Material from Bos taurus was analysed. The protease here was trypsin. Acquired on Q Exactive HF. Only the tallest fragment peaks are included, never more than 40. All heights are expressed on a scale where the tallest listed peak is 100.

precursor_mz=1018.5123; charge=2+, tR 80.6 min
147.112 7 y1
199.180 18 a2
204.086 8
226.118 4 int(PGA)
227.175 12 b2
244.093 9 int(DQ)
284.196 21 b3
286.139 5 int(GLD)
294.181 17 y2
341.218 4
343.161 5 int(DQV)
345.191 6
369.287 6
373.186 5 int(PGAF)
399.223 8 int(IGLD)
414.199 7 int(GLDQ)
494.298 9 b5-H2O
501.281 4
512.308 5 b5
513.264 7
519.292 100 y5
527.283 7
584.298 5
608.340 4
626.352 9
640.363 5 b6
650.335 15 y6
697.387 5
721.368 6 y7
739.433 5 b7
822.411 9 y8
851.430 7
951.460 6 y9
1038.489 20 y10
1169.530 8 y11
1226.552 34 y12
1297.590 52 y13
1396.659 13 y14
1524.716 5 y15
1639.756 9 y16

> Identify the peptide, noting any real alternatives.
IIGLDQVAGMSETAMPGAFK
P(correct): 99%

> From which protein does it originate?
Myosin-9 (MYH9, F1MQ37), residues 618 to 637.

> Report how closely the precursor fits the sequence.
Using the theoretical m/z of 1018.5132, one obtains an error of -0.9 ppm.

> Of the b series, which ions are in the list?
b2, b3, b5, b6 and b7.

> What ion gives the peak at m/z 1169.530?
The peak at m/z 1169.530 is assigned to y11, which represents the last 11 residues (MSETAMPGAFK), charge 1+.